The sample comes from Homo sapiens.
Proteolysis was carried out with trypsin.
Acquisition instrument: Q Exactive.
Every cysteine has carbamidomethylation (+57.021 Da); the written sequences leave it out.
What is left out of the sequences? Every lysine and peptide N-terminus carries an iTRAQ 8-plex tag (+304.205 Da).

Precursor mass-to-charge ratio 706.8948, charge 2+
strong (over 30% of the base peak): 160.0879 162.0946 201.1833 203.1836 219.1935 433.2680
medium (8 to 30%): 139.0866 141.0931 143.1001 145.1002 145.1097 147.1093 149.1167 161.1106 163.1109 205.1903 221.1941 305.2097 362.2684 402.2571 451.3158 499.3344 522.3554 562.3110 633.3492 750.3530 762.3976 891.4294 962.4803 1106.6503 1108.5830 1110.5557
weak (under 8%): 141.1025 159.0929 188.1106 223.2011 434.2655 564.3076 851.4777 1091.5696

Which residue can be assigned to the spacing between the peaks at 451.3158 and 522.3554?
Between the peaks lies a gap of 71.0396, matching alanine (A), for which the residue mass is 71.0371.

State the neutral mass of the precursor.
It is 1411.775 Da, since (m/z − 1.00728) × 2 gives that value.

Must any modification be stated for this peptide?
None to report.

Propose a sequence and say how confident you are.
QEAEEAK (confidence 0.99)

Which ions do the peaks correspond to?
y1 +K = 451.32 | y2 +A = 522.36 | y5 +AEE = 851.48 | b1 +Q = 433.27 | b2 +E = 562.31 | b3 +A = 633.35 | b4 +E = 762.40 | b5 +E = 891.43 | b6 +A = 962.48 | whole tag = 305.21

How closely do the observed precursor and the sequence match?
Error -1.3 ppm vs. calculated m/z 706.8957.